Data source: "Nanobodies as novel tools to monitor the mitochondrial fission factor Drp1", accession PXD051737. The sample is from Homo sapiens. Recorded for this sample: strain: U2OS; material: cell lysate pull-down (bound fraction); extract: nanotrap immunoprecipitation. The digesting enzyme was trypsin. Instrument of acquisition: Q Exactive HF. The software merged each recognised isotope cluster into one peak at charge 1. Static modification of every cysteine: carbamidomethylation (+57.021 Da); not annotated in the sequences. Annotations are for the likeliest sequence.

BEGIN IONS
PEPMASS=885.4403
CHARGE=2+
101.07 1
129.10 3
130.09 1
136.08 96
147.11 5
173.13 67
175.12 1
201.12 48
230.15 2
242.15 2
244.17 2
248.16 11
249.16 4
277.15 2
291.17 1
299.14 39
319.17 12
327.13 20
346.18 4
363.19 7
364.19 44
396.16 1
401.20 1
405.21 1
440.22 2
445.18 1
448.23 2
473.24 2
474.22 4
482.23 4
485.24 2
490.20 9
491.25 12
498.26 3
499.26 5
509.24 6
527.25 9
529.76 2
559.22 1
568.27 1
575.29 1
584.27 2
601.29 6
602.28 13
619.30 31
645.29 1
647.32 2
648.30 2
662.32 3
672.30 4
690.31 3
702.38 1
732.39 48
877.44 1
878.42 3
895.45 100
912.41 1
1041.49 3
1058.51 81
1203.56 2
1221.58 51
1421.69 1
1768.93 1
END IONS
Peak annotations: [(147.11, "y1 +K"), (248.16, "y2 +T"), (363.19, "y3 +D"), (491.25, "y4 +Q"), (619.30, "y5 +Q"), (732.39, "y6 +I"), (895.45, "y7 +Y"), (448.23, "y7^2"), (1058.51, "y8 +Y"), (529.76, "y8^2"), (1221.58, "y9 +Y"), (1421.69, "y11 +SL"), (129.10, "y1-H2O"), (130.09, "y1-NH3"), (230.15, "y2-H2O"), (473.24, "y4-H2O"), (474.22, "y4-NH3"), (601.29, "y5-H2O"), (602.28, "y5-NH3"), (877.44, "y7-H2O"), (878.42, "y7-NH3"), (1041.49, "y8-NH3"), (1203.56, "y9-H2O"), (173.13, "internal-SL-CO"), (201.12, "internal-SL"), (242.15, "internal-IQ"), (249.16, "internal-LY-CO"), (277.15, "internal-LY"), (299.14, "internal-YY-CO"), (327.13, "internal-YY"), (346.18, "internal-SLY-H2O"), (364.19, "internal-SLY"), (405.21, "internal-YIQ"), (440.22, "internal-LYY"), (485.24, "internal-IQQD"), (490.20, "internal-YYY"), (527.25, "internal-SLYY"), (568.27, "internal-YYIQ"), (101.07, "immonium Q"), (136.08, "immonium Y")]
Call: YGKSLYYYIQQDTK (secure, 99%)
PTMs: none
Calculated mass: 1768.8672 Da
Mass error: -0.7 ppm
Share of listed intensity explained: 92%
Order taken from the database: Y1-K3, S4-L5